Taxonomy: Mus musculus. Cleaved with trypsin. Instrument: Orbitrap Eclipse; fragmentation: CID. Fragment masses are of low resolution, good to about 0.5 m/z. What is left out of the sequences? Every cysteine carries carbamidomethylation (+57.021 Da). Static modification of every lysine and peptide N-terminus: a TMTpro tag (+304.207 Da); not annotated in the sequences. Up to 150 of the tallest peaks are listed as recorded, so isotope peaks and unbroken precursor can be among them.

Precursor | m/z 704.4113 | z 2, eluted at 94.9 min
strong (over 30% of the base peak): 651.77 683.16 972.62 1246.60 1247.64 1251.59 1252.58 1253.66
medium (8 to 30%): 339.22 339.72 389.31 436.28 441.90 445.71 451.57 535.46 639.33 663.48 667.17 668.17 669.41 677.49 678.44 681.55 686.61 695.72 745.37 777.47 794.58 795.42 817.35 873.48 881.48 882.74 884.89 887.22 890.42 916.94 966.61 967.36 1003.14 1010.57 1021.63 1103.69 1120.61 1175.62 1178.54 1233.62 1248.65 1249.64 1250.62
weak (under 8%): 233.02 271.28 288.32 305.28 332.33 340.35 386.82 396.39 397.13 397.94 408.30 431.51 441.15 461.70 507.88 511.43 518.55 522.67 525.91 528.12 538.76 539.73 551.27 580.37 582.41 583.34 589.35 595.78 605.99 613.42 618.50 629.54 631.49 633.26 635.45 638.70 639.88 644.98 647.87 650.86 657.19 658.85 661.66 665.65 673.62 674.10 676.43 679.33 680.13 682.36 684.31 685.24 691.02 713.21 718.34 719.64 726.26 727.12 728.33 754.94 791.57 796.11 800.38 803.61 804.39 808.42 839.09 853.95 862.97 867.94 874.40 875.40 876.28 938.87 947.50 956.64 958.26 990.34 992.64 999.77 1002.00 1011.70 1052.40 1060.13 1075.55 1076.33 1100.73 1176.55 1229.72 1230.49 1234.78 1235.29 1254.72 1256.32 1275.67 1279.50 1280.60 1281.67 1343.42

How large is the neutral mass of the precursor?
It is 1406.808 Da, since (m/z − 1.00728) × 2 gives that value.

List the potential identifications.
MVQNLMVLR (0.99)

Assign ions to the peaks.
972.62 = y8, 695.72 = prec-18^2, 436.28 = b1, 1021.63 = b6, 873.48 = y7, 1120.61 = b7, 1233.62 = b8, 777.47 = b4, 535.46 = b2, 890.42 = b5, 1103.69 = b7-17, 663.48 = b3, 745.37 = y6, 408.30 = a1, 635.45 = a3, 631.49 = y5, 1234.78 = b8 13C, 288.32 = y2, 874.40 = y7 13C